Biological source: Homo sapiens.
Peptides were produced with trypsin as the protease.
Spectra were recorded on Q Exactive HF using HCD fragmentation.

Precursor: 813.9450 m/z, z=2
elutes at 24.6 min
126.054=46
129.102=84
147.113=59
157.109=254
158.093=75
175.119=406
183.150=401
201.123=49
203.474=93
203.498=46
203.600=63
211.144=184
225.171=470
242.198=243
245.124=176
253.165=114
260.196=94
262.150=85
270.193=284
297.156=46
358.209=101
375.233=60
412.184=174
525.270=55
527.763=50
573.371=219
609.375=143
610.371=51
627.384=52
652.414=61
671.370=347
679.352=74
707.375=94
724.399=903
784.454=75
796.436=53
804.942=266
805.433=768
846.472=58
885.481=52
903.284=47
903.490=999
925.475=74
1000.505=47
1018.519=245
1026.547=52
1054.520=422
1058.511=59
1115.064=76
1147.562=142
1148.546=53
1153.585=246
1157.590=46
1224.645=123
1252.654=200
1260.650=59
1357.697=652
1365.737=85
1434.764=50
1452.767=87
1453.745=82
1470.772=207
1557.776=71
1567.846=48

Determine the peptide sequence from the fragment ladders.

Converting the precursor at m/z 813.9450 (2+) to neutral mass gives 1625.875 Da.

Beginning at water plus a proton (19.018), read the y ions from the C-terminus:
y1 175.119: +156.101 = R
y2 262.150: +87.031 = S
y3 375.233: +113.083 = L/I
y5 573.371: +198.138 = perhaps V + V
y ion 846.472: +273.101 = tentatively C(+57.02) + L/I, or S + W, order unknown
y ion 903.490: +57.018 = G
y ion 1018.519: +115.029 = D
y ion 1147.562: +129.043 = E
y ion 1260.650: +113.088 = L/I
y ion 1357.697: +97.047 = P
y ion 1470.772: +113.075 = L/I
Whole peptide (MH+) minus the last y ion: 156.11 = R

b series, read from the N-terminus, beginning at a proton (1.007):
b2 270.193: +269.186 = tentatively L/I + R, order unknown
b ion 609.375: +339.182 = an open gap
b ion 724.399: +115.024 = D
b ion 925.475: +201.076 = tentatively N + S, order unknown
b ion 1054.520: +129.045 = E
b ion 1153.585: +99.065 = V
b ion 1252.654: +99.069 = V
b ion 1365.737: +113.083 = L/I
b ion 1452.767: +87.030 = S
From: last b ion; to: whole peptide (MH+ - H2O); difference: 156.11 = R

Given the precursor mass, the b ion at 925.475 and the y ion at 846.472 break bonds that are 144.06 apart: tentatively G + S, order unknown

Partial sequence: RLPLEDG{144.06}EVVLSR. L is written for L/I.

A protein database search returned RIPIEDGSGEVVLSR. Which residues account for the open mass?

Gap 144.06 -> SG (144.053)
Its calculated mass is 1625.874 Da, and the precursor gives 1625.875.

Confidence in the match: 99%
Peak identities:
903.490 y9
724.399 b6
805.433 precursor-NH3^2
1357.697 y13
1054.520 b10
175.119 y1
183.150 int IP-CO
270.193 b2
804.942 precursor-H2O^2
157.109 y1-H2O
1153.585 b11
1018.519 y10
242.198 a2
573.371 y5
1470.772 y14
1252.654 b12
211.144 int IP
245.124 y2-NH3
609.375 b5
1147.562 y11
253.165 b2-NH3
358.209 y3-NH3
707.375 b6-NH3
1452.767 b14
262.150 y2
1365.737 b13
1453.745 y14-NH3
158.093 y1-NH3
925.475 b9
679.352 y13^2
375.233 y3
1260.650 y12
846.472 y8
885.481 y9-H2O
1434.764 b14-H2O
527.763 b10^2
201.123 int LS
1000.505 y10-H2O